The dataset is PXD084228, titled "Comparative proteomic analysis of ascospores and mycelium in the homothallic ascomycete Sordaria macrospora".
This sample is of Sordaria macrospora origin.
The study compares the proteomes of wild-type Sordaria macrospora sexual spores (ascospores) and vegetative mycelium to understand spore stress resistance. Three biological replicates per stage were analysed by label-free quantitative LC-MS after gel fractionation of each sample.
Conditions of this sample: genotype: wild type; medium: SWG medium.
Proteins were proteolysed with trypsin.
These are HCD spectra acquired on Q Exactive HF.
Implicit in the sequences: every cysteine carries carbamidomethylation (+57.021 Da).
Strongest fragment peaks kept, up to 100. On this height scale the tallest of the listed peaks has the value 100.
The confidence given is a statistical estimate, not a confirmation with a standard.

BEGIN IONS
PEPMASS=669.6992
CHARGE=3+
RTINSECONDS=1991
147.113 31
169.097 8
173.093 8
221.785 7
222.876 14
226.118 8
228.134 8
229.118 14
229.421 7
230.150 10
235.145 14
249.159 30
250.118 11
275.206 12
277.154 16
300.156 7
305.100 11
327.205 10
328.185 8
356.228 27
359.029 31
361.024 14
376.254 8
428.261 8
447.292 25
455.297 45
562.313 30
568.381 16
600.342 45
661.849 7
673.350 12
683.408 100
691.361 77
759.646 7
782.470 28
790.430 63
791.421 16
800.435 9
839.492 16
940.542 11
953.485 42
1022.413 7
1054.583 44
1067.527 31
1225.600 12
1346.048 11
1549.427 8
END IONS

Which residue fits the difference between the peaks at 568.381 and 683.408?
The spacing of 115.027 matches aspartate (D), whose residue mass is 115.027.

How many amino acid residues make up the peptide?
The peptide has 19 residues.

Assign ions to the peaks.
- 147.113: y1 +K
- 275.206: y2 +K
- 376.254: y3 +T
- 447.292: y4 +A
- 562.313: y5 +D
- 691.361: y6 +E
- 790.430: y7 +V
- 953.485: y8 +Y
- 1067.527: y9 +N
- 1225.600: y11 +GT
- 356.228: b4
- 455.297: b5 +V
- 568.381: b6 +I
- 683.408: b7 +D
- 782.470: b8 +V
- 839.492: b9 +G
- 940.542: b10 +T
- 1054.583: b11 +N
- 673.350: y6-H2O
- 169.097: b2-NH3
- 173.093: AT internal
- 228.134: GAV internal
- 229.118: ID internal
- 230.150: TK internal
- 328.185: VID internal

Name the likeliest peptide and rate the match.
  KGAVVIDVGTNYVEDATKK 99%

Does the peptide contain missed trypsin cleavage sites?
2, C-terminal to K1 and K18.

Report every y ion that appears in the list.
y1, y2, y3, y4, y5, y6, y7, y8, y9 and y11.

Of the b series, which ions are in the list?
b4, b5, b6, b7, b8, b9, b10 and b11.